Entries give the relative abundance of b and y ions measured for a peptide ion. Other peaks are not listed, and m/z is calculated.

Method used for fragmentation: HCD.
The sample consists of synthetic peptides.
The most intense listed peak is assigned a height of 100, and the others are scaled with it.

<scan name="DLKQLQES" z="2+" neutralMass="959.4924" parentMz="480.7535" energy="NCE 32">
<mz_array>106.050 229.118 235.092 299.682 357.213 363.151 363.711 476.235 485.272 598.356 726.414 732.389 855.457</mz_array>
<intensity_array>100.0 39.1 19.6 8.7 26.1 8.7 4.3 4.3 97.8 76.1 21.7 60.9 6.5</intensity_array>
<ann>"y1" "b2" "y2" "b5^2" "b3" "y3" "b6^2" "y4" "b4" "b5" "b6" "y6" "b7"</ann>
</scan>

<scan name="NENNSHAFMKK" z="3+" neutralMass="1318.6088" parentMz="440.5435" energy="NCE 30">
<mz_array>147.113 244.093 275.208 312.681 381.210 406.248 424.726 481.747 538.769 553.317 603.290 624.354 761.413 848.445 914.375 962.488</mz_array>
<intensity_array>100.0 18.0 39.0 8.0 36.0 24.0 48.0 45.0 81.0 40.0 23.0 46.0 24.0 18.0 5.0 5.0</intensity_array>
<ann>"y1" "b2" "y2" "y5^2" "y6^2" "y3" "y7^2" "y8^2" "y9^2" "y4" "y10^2" "y5" "y6" "y7" "b8" "y8"</ann>
</scan>

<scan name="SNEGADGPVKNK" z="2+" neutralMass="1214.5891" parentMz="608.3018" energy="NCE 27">
<mz_array>147.113 202.082 261.156 321.700 331.125 388.146 389.251 414.732 443.243 459.183 507.764 564.786 574.210 585.372 631.232 642.393 757.420 827.353 828.457 885.479 1014.521 1069.491</mz_array>
<intensity_array>12.0 51.0 32.0 2.0 29.0 8.0 23.0 2.0 15.0 9.0 41.0 20.0 39.0 11.0 2.0 100.0 38.0 9.0 15.0 67.0 29.0 9.0</intensity_array>
<ann>"y1" "b2" "y2" "y6^2" "b3" "b4" "y3" "y8^2" "y9^2" "b5" "y10^2" "y11^2" "b6" "y5" "b7" "y6" "y7" "b9" "y8" "y9" "y10" "b11"</ann>
</scan>

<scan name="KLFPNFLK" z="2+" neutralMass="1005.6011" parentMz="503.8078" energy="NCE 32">
<mz_array>147.113 242.186 260.197 261.158 309.684 374.213 383.218 389.255 407.265 430.755 521.308 600.350 618.361 747.419 765.429 860.503 878.513</mz_array>
<intensity_array>30.0 12.5 12.5 3.8 2.5 5.0 3.8 16.3 11.3 2.5 8.8 21.3 100.0 36.3 91.3 11.3 41.3</intensity_array>
<ann>"y1" "b2" "y2" "y4^2" "y5^2" "b6^2" "y6^2" "b3" "y3" "b7^2" "y4" "b5" "y5" "b6" "y6" "b7" "y7"</ann>
</scan>

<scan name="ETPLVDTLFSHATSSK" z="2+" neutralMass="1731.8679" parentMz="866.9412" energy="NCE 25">
<mz_array>147.113 231.098 234.145 321.177 422.225 441.234 493.262 540.303 630.321 646.828 717.353 751.896 756.377 802.420 864.421 977.505 1078.553 1193.580 1292.648 1405.732 1412.706 1502.785</mz_array>
<intensity_array>3.0 4.0 2.0 5.0 4.0 6.0 3.0 6.0 3.0 8.0 10.0 100.0 2.0 2.0 15.0 6.0 9.0 28.0 11.0 2.0 2.0 6.0</intensity_array>
<ann>"y1" "b2" "y2" "y3" "y4" "b4" "y5" "b5" "y6" "y12^2" "y7" "y14^2" "b7" "y15^2" "y8" "y9" "y10" "y11" "y12" "y13" "b13" "y14"</ann>
</scan>